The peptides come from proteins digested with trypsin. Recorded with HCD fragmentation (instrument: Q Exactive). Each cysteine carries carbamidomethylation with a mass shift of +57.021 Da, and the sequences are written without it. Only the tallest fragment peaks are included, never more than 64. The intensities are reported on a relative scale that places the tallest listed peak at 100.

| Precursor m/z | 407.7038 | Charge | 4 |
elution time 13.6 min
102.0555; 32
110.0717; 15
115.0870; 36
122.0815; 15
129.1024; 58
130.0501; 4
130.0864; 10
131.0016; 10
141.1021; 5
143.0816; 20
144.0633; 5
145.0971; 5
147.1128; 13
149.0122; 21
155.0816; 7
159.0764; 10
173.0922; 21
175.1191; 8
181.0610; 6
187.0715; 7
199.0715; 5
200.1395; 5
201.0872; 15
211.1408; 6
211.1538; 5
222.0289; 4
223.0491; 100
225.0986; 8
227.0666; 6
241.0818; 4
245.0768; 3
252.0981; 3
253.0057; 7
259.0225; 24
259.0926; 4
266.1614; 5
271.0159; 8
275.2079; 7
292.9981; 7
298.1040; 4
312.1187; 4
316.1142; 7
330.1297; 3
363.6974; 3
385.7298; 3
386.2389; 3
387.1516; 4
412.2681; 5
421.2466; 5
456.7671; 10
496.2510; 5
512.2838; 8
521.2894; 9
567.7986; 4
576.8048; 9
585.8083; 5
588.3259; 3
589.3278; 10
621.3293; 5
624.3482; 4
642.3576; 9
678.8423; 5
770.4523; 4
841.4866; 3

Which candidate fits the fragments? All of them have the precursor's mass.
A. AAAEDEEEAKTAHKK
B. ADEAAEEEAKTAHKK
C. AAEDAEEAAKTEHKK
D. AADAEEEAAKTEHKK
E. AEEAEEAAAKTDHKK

Answer C: AAEDAEEAAKTEHKK. Series b and y, matched ions: 7 for A, 10 for B, 15 for C, 12 for D and 5 for E.

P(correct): 99%
Explained peaks: 147.1128 = y1; 275.2079 = y2; 412.2681 = y3; 642.3576 = y5; 770.4523 = y6; 385.7298 = y6++; 841.4866 = y7; 421.2466 = y7++; 456.7671 = y8++; 521.2894 = y9++; 585.8083 = y10++; 621.3293 = y11++; 678.8423 = y12++; 143.0816 = b2; 387.1516 = b4; 129.1024 = y1-H2O; 130.0864 = y1-NH3; 624.3482 = y5-H2O; 512.2838 = y9-H2O++; 576.8048 = y10-H2O++; 115.0870 = a2; 298.1040 = int AED-H2O; 312.1187 = int AEE-H2O; 316.1142 = int AED; 330.1297 = int AEE; 496.2510 = int KTEH; 102.0555 = imm(E); 110.0717 = imm(H)